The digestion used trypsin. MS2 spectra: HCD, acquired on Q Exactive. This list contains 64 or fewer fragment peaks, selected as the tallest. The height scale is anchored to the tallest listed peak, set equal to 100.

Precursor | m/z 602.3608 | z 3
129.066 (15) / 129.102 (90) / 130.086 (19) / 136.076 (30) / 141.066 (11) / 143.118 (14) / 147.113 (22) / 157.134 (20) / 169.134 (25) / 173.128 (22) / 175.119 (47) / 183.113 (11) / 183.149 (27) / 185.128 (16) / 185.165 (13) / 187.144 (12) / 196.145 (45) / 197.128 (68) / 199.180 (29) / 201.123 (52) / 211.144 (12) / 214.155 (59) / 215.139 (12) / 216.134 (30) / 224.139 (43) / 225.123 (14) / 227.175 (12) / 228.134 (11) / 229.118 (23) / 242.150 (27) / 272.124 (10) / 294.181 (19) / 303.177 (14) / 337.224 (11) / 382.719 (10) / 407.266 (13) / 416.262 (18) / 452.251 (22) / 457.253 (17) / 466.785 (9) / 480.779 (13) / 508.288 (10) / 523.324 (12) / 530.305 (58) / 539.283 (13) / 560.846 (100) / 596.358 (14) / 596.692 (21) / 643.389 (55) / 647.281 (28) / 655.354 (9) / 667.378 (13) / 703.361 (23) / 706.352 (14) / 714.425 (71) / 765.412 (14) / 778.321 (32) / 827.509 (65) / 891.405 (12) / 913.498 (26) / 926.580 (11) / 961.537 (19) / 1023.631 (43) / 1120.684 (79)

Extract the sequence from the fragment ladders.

Precursor m/z 602.3608 at 3+ works out to 1804.061 Da neutral mass.

y ions read from the C-terminal end; the starting point is water plus a proton (19.018):
y1 175.119: +156.101 = R
y2 303.177: +128.058 = Q
y3 416.262: +113.085 = L/I
y4 530.305: +114.043 = N
y5 643.389: +113.084 = L/I
y6 714.425: +71.036 = A
y7 827.509: +113.084 = L/I
y8 926.580: +99.071 = V
y9 1023.631: +97.051 = P
y10 1120.684: +97.053 = P
From the last y ion to the intact peptide (MH+): 684.38 = an open gap

Partial sequence: <684.38>PPVLALNLQR. Leu and Ile weigh the same, so both are written L.

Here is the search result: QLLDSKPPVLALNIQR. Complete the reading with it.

Gap 684.38 -> QLLDSK (684.381)
Its calculated mass is 1804.057 Da, and the precursor gives 1804.061.

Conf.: 99%
Peak identities: {"int(LA-CO)": 157.134, "int(PV-CO)": 169.134, "y_1": 175.119, "int(LA)": 185.128, "int(PV)": 197.128, "int(LL-CO)": 199.180, "int(LD-CO)": 201.123, "a_2": 214.155, "int(SK)": 216.134, "b_2-H2O": 224.139, "b_2-NH3": 225.123, "int(LL)": 227.175, "int(LN)": 228.134, "int(LD)": 229.118, "b_2": 242.150, "int(PPV)": 294.181, "y_2": 303.177, "b_3-H2O": 337.224, "b_7-H2O²⁺": 382.719, "int(PPVL)": 407.266, "y_3": 416.262, "b_4-H2O": 452.251, "b_9-H2O²⁺": 480.779, "y_4": 530.305, "b_5-H2O": 539.283, "y_10²⁺": 560.846, "parent-H2O³⁺": 596.358, "parent-H2O³⁺ iso1": 596.692, "y_5": 643.389, "b_6-H2O": 667.378, "y_6": 714.425, "b_7-NH3": 765.412, "y_7": 827.509, "y_8": 926.580, "b_9-NH3": 961.537, "y_9": 1023.631, "y_10": 1120.684}